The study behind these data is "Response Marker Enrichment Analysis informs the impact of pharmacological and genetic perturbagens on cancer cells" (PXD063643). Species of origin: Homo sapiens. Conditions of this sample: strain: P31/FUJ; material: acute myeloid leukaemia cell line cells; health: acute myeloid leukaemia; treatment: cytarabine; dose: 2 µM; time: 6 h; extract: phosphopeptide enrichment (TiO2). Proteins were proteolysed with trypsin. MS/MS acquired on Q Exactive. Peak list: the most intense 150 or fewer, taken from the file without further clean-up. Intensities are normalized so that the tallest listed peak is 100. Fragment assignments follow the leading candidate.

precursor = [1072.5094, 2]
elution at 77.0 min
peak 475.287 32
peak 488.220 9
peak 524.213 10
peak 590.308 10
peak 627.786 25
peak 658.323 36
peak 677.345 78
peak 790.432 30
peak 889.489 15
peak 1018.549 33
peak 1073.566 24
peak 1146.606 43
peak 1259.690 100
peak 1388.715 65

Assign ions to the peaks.
y4 = 475.287, y5 = 590.308, b6-H3PO4 = 658.323, y6 = 677.345, y7 = 790.432, y8 = 889.489, y9 = 1018.549, y10 = 1146.606, y11 = 1259.690, y12 = 1388.715

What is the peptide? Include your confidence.
VFQT(ph)EAELQEVISDLQSK - high

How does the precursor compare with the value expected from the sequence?
Computed m/z 1072.5116, giving -2.0 ppm error.

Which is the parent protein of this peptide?
DNA repair protein RAD50 (RAD50, Q92878), residues 687 to 704.

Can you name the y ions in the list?
y4, y5, y6, y7, y8, y9, y10, y11 and y12.